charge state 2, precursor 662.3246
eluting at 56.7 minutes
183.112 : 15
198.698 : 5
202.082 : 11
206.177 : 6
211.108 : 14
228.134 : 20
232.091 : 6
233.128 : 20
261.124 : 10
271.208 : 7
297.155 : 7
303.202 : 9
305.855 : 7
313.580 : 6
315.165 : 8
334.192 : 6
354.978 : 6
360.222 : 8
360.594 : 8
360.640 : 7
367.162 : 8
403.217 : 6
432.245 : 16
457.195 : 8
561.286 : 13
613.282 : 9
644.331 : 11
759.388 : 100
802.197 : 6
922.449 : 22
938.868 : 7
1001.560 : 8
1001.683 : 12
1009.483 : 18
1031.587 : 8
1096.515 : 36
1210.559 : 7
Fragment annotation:
mz,ion
202.08,internal NS
211.11,b(2)-NH3
228.13,b(2)
233.13,internal YP-CO
261.12,internal YP
297.16,b(3)-H2O
303.20,y(3)
315.17,b(3)
432.25,y(4)
457.20,internal PTEE
561.29,y(5)
613.28,internal PTEEGV
644.33,y(6)-H2O
759.39,y(7)
922.45,y(8)
1009.48,y(9)
1096.52,y(10)
1210.56,y(11)
Match: LNSSYPTEEGVK
Conf.: secure
Other possibilities: -
PTMs: none | Elemental formula: C57H90N14O22 | Calculated mass: 1322.6354 Da | Mass error: -0.6 ppm | Explained intensity: 71%

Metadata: The sample material stems from Chlorobaculum tepidum TLS. Proteins were proteolysed with trypsin. The spectra were recorded with HCD fragmentation.